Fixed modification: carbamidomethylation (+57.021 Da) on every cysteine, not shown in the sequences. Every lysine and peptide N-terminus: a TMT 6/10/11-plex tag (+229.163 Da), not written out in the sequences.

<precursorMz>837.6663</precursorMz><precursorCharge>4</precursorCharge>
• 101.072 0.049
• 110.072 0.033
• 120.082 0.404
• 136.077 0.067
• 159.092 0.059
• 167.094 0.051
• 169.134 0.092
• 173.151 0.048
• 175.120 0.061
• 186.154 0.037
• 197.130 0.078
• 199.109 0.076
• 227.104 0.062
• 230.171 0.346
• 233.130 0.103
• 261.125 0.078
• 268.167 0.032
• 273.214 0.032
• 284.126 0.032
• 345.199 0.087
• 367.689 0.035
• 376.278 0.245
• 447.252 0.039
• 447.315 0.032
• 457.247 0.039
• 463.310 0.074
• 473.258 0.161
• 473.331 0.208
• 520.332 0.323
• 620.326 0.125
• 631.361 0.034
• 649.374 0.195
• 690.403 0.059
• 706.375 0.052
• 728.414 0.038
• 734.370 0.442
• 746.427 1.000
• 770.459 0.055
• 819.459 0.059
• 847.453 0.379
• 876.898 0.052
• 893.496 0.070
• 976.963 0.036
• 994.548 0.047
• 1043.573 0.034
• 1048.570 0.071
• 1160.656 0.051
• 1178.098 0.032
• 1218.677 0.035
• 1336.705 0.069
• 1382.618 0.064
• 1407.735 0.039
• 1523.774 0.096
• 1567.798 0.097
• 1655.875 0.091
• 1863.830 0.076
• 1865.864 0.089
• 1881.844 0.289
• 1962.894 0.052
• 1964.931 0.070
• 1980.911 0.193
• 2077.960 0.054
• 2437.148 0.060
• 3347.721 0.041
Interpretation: DQFNLPVADDQLEEVPYITFPEGSK + a calcium ion in place of two protons (+37.947 Da) (site open) (uncertain, 60%) or DQFNIPVADDQLEEVPYITFPEGSK with a calcium ion in place of two protons (+37.947 Da); the site is not settled (outside chance, 30%)
Neutral mass: 3346.636 Da
Marked peaks, assuming the first:
- 101.072: Imm-Q
- 120.082: Imm-F
- 136.077: Imm-Y
- 169.134: int(PV-CO)
- 197.130: int(PV)
- 199.109: int(PE-CO)
- 227.104: int(PE)
- 230.171: whole tag
- 233.130: int(PY-CO)
- 261.125: int(PY)
- 268.167: int(PVA)
- 284.126: int(PEG)
- 345.199: b1+
- 376.278: y1+
- 447.252: y6++
- 463.310: y2+
- 473.258: b2+
- 520.332: y3+
- 620.326: b3+
- 631.361: y4-H2O+
- 649.374: y4+
- 706.375: a4+
- 728.414: y5-H2O+
- 734.370: b4+
- 746.427: y5+
- 819.459: a5+
- 847.453: b5+
- 893.496: y6+
- 994.548: y7+
- 1043.573: b7+
- 1567.798: b12-H2O+
- 1863.830: b14-H2O+
- 1881.844: b14+
- 1962.894: b15-H2O+
- 1980.911: b15+
- 2077.960: b16+
- 2437.148: b19-H2O+

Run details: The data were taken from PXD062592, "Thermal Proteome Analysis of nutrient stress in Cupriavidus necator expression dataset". Organism of origin: Cupriavidus necator H16. Digestion was done with trypsin. Spectra from Q Exactive. The peak lists were processed by MaxQuant, which moves fragments of known charge to their 1+ m/z.